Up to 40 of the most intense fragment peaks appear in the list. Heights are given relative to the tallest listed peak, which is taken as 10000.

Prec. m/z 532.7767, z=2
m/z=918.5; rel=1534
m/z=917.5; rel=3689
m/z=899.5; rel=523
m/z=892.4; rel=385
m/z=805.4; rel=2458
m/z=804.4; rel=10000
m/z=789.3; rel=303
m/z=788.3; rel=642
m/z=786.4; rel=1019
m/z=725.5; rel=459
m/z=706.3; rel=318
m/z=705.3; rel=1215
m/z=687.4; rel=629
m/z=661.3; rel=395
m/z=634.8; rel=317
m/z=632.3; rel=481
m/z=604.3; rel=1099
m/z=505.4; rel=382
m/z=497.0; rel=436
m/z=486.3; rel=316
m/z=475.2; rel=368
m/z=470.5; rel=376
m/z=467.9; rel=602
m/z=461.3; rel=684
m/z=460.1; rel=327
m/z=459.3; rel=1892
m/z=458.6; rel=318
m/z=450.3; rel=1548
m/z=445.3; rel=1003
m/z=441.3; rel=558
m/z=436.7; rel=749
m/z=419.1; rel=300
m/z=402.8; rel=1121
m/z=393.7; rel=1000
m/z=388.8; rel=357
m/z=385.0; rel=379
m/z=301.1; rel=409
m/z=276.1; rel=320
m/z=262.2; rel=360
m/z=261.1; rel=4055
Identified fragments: 261.1 [y2], 461.3 [y4], 892.4 [y8], 301.1 [b3], 475.2 [b5], 604.3 [b6], 705.3 [b7], 804.4 [b8], 402.8 [b8 2+], 917.5 [b9], 459.3 [b9 2+], 687.4 [b7-H2O], 786.4 [b8-H2O], 393.7 [b8-H2O 2+], 899.5 [b9-H2O], 450.3 [b9-H2O 2+], 706.3 [b7 13C], 805.4 [b8 13C], 918.5 [b9 13C]
Best candidate: ATKSSETVIE
Certainty: 0.99
Alternatives: none found
Modifications: none
Chemical formula: C44H77N11O19
Monoisotopic mass: 1063.5397 Da
Cleavages seen: 7 of 9
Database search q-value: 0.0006
Source protein: PDZ domain-containing protein C23G3.12c (SPAC23G3.12c, Q9P7S1)
Residues: 30-39
Taxon: Schizosaccharomyces pombe
Precursor neutral mass: 1063.539 Da
Order not fixed by the main ion series: A1-T2

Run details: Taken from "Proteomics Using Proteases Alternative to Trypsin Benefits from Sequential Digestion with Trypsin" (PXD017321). Origin (species): Schizosaccharomyces pombe OY26. Sample details: strain: oy26; material: whole cell lysate; extract: in-gel digest with GluC. Enzyme: Glu-C. Instrument used: LTQ Orbitrap Elite. Fragmentation used: CID. Fragment tolerance: 0.5 m/z.